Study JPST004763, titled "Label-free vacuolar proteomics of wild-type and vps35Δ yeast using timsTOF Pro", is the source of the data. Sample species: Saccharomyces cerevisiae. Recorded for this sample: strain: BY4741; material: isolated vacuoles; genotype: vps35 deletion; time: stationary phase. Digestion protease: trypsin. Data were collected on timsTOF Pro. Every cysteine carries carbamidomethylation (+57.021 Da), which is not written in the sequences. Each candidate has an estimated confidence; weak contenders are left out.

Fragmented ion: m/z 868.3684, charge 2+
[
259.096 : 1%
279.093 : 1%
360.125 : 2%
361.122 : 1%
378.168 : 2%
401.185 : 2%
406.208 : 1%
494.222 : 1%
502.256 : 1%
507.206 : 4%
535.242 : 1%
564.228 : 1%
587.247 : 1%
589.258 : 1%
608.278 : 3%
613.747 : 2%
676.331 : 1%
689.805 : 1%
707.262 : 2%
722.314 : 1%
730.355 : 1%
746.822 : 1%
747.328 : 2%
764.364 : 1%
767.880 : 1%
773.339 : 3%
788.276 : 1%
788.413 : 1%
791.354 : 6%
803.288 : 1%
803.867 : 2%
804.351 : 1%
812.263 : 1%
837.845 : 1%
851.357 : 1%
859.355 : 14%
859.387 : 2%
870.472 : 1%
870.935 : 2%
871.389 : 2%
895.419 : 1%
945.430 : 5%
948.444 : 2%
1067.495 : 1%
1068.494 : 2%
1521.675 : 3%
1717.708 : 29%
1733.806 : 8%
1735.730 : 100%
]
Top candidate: QDDYFGKDENYWR
Certainty: probable
Modified residues: none
Formula: C78H102N20O26
Calculated mass: 1734.7274 Da
Error: -3.0 ppm
Identified fragments: 1735.730: parent; 859.355: parent-H2O 2+; 747.328: y11 2+ isotope; 804.351: y12 2+; 1067.495: y8; 746.822: y11 2+